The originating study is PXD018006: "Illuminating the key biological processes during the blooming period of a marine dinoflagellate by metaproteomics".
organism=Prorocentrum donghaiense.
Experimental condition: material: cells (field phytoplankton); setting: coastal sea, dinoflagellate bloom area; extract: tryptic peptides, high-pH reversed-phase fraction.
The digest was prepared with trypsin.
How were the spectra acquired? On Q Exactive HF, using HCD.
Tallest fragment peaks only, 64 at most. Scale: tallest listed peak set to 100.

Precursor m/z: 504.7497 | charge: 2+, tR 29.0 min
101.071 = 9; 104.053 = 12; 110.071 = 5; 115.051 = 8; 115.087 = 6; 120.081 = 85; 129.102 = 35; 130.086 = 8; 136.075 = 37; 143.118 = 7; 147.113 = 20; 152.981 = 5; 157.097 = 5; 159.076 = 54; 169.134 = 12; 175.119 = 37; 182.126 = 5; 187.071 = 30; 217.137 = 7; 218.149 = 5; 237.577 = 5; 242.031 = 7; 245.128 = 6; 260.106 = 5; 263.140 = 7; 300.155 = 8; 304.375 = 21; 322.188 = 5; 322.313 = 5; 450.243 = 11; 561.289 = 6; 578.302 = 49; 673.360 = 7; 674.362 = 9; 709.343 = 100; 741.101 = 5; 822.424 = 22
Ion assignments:
| m/z | ion |
|---|---|
| 175.119 | y1 +R |
| 322.188 | y2 +F |
| 450.243 | y3 +Q |
| 578.302 | y4 +Q |
| 709.343 | y5 +M |
| 822.424 | y6 +I |
| 187.071 | b2 +DA |
| 300.155 | b3 +I |
| 159.076 | a2 |
| 260.106 | internal MQ |
| 101.071 | Imm-Q |
| 104.053 | Imm-M |
| 120.081 | Imm-F |
Peptide call: DAIMQQFR - high
Formula: C43H69N13O13S
Calculated monoisotopic mass: 1007.4859 Da
Matched intensity: 63%
Bonds covered: 6 of 7
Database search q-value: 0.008